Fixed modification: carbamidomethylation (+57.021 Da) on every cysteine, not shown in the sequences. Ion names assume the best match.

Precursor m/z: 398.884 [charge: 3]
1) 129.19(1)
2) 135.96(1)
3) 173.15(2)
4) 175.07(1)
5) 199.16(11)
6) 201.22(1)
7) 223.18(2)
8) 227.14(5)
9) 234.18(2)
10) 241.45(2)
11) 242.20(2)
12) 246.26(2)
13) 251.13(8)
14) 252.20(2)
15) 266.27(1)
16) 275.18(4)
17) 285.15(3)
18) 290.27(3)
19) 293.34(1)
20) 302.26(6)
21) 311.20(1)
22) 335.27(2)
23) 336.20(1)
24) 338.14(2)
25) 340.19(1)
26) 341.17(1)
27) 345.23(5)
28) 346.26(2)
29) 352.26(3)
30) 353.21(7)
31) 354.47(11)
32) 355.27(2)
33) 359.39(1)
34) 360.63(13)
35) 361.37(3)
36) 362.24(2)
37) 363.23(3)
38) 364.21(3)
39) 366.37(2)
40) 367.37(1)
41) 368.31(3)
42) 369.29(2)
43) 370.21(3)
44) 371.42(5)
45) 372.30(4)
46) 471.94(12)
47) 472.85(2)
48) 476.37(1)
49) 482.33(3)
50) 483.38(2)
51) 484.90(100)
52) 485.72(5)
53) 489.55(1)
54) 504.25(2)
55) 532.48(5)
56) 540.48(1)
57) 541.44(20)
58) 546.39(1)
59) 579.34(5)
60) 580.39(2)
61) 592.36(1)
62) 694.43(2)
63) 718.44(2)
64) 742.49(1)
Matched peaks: 275.18 [y_2 +KK], 302.26 [y_5 2+ +VND], 484.90 [y_8 2+ +SYD], 541.44 [y_9 2+ +I], 227.14 [b_2 +II], 199.16 [a_2]
Match: IISYDVNDKK
Probability correct: 0.99
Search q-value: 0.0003 | From protein: Pretranslocation protein (TCDM_00701, V5BBD8) | Precursor neutral mass: 1193.630 Da

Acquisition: This sample is of Trypanosoma cruzi Dm28c origin. Sample details: strain: Dm28c; genotype: wild type. The peptides come from proteins digested with trypsin. Instrument | LTQ Orbitrap XL ETD. MS2 resolution: low (0.5 m/z tolerance).